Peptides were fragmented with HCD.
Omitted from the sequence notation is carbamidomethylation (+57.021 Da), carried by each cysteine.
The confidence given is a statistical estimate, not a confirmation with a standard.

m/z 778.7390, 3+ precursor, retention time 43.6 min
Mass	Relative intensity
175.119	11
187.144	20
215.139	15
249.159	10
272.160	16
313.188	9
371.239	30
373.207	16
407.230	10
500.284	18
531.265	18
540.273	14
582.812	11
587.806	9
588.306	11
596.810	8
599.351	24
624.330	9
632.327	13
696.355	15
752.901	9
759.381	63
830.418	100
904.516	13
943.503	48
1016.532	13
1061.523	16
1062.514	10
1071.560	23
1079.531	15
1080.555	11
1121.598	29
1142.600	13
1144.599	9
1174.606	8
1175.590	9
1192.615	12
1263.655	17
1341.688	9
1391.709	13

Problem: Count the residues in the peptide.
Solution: A total of 21 residues.

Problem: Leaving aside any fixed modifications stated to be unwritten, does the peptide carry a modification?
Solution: Modifications to report: none.

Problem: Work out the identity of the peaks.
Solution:
| m/z | ion |
|---|---|
| 175.119 | y1 +R |
| 371.239 | y3 +PV |
| 500.284 | y4 +E |
| 599.351 | y5 +V |
| 759.381 | y6 +C |
| 830.418 | y7 +A |
| 943.503 | y8 +L |
| 1071.560 | y9 +Q |
| 1142.600 | y10 +A |
| 1079.531 | b10 |
| 540.273 | b10^2+ |
| 1192.615 | b11 +L |
| 596.810 | b11^2+ |
| 1263.655 | b12 +A |
| 632.327 | b12^2+ |
| 1391.709 | b13 +Q |
| 696.355 | b13^2+ |
| 752.901 | b14^2+ +L |
| 1080.555 | b20^2+ |
| 1061.523 | b10-H2O |
| 1062.514 | b10-NH3 |
| 531.265 | b10-H2O^2+ |
| 1174.606 | b11-H2O |
| 1175.590 | b11-NH3 |
| 587.806 | b11-H2O^2+ |
| 272.160 | SLA internal |
| 313.188 | LAQ internal |
| 588.306 | b11-H2O^2+ iso1 |

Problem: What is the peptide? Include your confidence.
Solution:
  NPSLLHLCGSLAQLACVEPVR	99%

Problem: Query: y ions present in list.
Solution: y1, y3, y4, y5, y6, y7, y8, y9 and y10.